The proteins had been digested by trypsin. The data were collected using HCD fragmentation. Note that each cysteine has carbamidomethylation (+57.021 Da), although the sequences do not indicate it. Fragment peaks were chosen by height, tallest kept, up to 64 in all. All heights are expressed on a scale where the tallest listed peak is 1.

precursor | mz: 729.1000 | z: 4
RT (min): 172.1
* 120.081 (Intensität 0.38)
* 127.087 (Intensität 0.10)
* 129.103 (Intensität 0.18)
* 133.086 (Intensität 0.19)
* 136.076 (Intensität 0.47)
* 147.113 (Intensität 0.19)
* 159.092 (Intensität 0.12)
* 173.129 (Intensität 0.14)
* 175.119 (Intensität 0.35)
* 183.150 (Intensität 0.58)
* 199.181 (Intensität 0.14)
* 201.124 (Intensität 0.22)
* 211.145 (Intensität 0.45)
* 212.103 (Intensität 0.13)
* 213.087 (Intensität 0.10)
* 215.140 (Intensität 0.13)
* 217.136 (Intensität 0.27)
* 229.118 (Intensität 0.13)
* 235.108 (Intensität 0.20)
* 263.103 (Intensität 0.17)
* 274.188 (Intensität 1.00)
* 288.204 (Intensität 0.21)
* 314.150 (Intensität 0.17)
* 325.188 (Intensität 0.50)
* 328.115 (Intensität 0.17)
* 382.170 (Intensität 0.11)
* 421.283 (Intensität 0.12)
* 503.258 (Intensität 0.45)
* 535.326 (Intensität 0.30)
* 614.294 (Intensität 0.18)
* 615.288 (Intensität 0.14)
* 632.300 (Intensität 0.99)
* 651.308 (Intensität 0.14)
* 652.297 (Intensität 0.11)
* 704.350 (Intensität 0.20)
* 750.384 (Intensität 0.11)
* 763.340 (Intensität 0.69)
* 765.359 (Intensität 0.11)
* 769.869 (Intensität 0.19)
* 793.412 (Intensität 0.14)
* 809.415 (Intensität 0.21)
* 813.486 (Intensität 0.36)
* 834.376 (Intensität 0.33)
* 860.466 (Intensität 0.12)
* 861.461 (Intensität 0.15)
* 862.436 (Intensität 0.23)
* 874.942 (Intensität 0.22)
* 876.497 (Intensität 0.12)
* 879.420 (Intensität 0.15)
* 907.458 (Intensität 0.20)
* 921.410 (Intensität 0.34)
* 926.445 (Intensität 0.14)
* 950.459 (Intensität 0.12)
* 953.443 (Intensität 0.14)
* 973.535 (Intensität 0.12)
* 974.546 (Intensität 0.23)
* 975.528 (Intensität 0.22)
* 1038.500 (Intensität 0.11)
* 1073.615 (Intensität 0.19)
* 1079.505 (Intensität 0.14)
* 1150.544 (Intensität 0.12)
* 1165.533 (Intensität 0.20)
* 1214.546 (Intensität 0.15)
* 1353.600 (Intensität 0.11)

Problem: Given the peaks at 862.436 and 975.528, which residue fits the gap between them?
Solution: Between the peaks lies a gap of 113.092, matching leucine or isoleucine (L/I), for which the residue mass is 113.084.

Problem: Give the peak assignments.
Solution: 120.081 is F immonium | 136.076 is Y immonium | 175.119 is y1+ | 183.150 is a2+ | 201.124 is int. DL-CO | 211.145 is b2+ | 212.103 is int. NP | 213.087 is int. PD | 229.118 is int. DL | 235.108 is int. FS | 274.188 is y2+ | 325.188 is int. PIN | 328.115 is int. PDD | 382.170 is y6++ | 421.283 is b4+ | 503.258 is y4+ | 535.326 is b5+ | 614.294 is y5-H2O+ | 632.300 is y5+ | 652.297 is int. PINPDD | 763.340 is y6+ | 809.415 is b15++ | 834.376 is y7+ | 862.436 is b8+ | 874.942 is b16++ | 879.420 is y16-H2O++ | 921.410 is y8+ | 975.528 is b9+ | 1165.533 is y10+ | 1353.600 is y12+

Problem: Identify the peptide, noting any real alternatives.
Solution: PLPINPDDLYVSVHGMPFSAMENDVR (prob. 99%)

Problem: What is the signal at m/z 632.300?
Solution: m/z 632.300 is identified as y5+, representing the last 5 residues (ENDVR), charge 1+.